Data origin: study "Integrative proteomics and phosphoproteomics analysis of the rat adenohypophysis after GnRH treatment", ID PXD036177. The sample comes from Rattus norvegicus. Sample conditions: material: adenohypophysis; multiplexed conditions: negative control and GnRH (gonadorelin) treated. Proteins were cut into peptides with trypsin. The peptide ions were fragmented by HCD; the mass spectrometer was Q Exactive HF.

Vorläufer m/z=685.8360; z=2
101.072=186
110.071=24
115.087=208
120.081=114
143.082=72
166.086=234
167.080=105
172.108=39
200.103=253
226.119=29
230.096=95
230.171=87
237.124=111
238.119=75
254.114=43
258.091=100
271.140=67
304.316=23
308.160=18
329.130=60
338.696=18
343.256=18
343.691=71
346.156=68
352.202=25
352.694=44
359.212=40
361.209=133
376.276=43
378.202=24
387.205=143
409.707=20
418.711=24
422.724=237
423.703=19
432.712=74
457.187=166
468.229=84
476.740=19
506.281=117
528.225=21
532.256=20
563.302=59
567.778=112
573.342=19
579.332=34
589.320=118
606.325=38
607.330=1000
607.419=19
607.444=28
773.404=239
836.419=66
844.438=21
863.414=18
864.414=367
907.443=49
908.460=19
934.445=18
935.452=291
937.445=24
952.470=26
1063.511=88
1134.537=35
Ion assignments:
101.072,imm(Q)
115.087,int. AA-CO
120.081,imm(F)
143.082,int. AA
166.086,y1+
172.108,int. AQ-CO
200.103,int. AQ
230.096,int. PC[Carbamidomethyl]-CO
230.171,whole tag
237.124,y2+
258.091,int. PC[Carbamidomethyl]
271.140,int. AQA
308.160,y3+
329.130,int. PC[Carbamidomethyl]A
359.212,b1+
457.187,int. PC[Carbamidomethyl]AQ
506.281,b2+
528.225,int. PC[Carbamidomethyl]AQA
579.332,a3+
589.320,b3-H2O+
607.330,b3+
836.419,a5+
864.414,b5+
935.452,b6+
1063.511,b7+
1134.537,b8+
Sequences that fit:
1) [TMT6plex]-EFTPC[Carbamidomethyl]AQAAF: 99%
Mods: a TMT 6/10/11-plex tag on the N-terminus and carbamidomethylation on C5
Bonds covered: 8 of 9
Peptide ends: one end was not made by the enzyme
Order not fixed by the main ion series: P4-C5